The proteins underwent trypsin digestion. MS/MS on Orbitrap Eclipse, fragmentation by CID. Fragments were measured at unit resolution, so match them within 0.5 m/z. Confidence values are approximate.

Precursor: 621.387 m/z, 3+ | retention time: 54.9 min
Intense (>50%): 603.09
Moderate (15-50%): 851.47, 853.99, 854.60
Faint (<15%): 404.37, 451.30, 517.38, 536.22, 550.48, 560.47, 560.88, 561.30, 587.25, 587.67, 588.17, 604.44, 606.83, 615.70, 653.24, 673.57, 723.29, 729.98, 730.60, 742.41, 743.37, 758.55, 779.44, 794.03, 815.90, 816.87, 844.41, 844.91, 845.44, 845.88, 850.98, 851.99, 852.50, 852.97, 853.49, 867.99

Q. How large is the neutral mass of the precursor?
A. 1861.139 Da, calculated as (m/z − 1.00728) × 3.

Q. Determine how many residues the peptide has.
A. The peptide is 13 residues long.

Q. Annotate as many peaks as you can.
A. 603.09 -> a3; 560.88 -> b5^2+; 742.41 -> y8; 729.98 -> y12^2+; 673.57 -> y11^2+; 404.37 -> b1; 758.55 -> b10^2+; 615.70 -> precursor-H2O^3+; 743.37 -> y8 isotope

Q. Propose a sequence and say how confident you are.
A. [TMTpro]-VLNGK[TMTpro]PGVAAATR
How sure: firm, 99%

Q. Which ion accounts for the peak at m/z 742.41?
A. At m/z 742.41 the ion is y8, which denotes the last 8 residues (PGVAAATR), charge 1+.

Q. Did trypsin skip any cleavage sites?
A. The peptide contains none.